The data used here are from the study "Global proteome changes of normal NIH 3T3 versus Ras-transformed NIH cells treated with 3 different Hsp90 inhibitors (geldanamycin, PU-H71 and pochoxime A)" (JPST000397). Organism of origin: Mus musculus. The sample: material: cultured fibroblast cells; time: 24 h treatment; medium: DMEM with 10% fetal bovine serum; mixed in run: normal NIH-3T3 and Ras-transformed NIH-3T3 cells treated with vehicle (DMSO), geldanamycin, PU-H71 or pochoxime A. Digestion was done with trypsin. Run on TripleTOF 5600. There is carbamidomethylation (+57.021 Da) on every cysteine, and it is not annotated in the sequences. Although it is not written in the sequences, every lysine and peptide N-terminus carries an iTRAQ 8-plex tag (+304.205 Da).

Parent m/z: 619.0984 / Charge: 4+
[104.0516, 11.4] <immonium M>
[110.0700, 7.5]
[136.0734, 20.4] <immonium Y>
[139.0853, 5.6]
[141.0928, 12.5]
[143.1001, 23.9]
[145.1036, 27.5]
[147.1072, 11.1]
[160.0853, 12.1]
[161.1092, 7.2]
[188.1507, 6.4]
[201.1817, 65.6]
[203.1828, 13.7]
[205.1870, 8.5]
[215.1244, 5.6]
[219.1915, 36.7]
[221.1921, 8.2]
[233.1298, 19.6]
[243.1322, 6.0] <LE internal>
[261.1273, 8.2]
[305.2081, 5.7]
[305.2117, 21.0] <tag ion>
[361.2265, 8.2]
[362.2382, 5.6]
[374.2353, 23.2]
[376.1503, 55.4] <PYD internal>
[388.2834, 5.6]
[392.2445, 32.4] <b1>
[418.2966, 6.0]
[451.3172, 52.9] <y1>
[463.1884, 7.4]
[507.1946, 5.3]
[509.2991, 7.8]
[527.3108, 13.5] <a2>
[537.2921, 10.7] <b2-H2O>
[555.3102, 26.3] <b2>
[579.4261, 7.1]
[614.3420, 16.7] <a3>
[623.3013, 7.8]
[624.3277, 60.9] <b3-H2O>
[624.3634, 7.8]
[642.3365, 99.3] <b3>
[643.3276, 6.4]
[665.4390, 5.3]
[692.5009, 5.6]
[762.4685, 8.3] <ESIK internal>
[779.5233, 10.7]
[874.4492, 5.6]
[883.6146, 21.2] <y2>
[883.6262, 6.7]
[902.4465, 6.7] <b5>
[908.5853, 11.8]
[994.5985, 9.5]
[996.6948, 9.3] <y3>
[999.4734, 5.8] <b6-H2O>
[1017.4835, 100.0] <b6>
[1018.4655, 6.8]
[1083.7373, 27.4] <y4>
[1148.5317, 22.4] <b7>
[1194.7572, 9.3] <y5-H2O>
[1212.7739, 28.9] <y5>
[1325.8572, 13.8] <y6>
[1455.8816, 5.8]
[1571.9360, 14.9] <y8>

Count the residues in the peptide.
Length: 13 residues.

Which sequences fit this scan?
{"SYSPYDMLESIKK": "99%"}

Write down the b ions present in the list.
b1, b2, b3, b5, b6 and b7.